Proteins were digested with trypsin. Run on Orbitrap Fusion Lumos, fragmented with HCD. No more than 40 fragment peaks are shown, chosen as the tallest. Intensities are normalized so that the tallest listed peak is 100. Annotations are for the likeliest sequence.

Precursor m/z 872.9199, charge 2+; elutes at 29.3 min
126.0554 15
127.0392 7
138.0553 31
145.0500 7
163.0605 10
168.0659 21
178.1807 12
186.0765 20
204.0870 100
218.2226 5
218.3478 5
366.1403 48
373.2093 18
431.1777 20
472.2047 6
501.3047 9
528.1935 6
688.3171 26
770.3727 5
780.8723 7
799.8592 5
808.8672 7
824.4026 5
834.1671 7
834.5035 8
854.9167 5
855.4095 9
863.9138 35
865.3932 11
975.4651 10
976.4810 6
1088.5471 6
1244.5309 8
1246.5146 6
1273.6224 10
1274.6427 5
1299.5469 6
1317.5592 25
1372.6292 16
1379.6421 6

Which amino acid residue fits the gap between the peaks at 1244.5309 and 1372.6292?
Observed difference: 128.0983. Matching residue: lysine (K). Residue mass: 128.0950.

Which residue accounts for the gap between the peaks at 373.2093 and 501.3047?
A residue mass of 128.0950, that of lysine (K), matches the observed gap of 128.0954.

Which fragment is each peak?
- y3+, 373.2093
- y4+, 501.3047
- y8+, 975.4651
- y9+, 1088.5471
- y11+, 1273.6224
- y14++, 780.8723
- y15++, 824.4026
- b5+, 472.2047
- b8+, 770.3727
- b12+, 1244.5309
- b13+, 1372.6292
- b15++, 799.8592
- precursor-H2O++, 863.9138

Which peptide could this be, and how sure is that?
PSGTEGQLSEEEKPEK [secure]

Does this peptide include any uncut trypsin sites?
No missed sites.